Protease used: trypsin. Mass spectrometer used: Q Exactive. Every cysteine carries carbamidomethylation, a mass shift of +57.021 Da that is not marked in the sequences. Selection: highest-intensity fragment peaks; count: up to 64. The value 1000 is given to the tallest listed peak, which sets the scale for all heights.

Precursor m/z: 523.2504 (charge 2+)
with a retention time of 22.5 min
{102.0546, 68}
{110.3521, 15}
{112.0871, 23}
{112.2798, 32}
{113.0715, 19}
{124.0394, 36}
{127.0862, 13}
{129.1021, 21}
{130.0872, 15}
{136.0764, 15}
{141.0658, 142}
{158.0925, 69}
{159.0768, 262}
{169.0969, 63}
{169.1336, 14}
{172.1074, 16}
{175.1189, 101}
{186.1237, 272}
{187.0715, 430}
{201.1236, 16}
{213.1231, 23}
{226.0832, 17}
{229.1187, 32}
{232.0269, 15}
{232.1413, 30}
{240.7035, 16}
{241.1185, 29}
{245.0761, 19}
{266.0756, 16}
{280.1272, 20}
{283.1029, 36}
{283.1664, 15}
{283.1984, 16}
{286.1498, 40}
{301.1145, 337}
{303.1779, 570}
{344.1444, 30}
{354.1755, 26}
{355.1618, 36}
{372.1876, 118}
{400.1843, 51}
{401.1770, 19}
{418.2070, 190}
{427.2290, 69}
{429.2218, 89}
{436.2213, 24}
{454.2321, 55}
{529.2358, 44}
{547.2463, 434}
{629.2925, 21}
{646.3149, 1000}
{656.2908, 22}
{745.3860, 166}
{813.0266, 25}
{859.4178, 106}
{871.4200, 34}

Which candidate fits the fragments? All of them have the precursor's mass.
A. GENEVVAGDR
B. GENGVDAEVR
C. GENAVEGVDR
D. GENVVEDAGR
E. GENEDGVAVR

Chosen: D (GENVVEDAGR).

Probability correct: 0.99
Annotation: immonium E (102.05); immonium R-NH3 (112.09); y1-NH3+ (158.09); a2+ (159.08); y1+ (175.12); b2+ (187.07); internal VE-CO (201.12); internal VE (229.12); y2+ (232.14); internal ED (245.08); b3-H2O+ (283.10); y3-NH3+ (286.15); b3+ (301.11); y3+ (303.18); internal VED (344.14); a4+ (372.19); b4+ (400.18); y4-NH3+ (401.18); y4+ (418.21); y5-H2O+ (529.24); y5+ (547.25); y6-NH3+ (629.29); y6+ (646.31); y7+ (745.39); y8+ (859.42)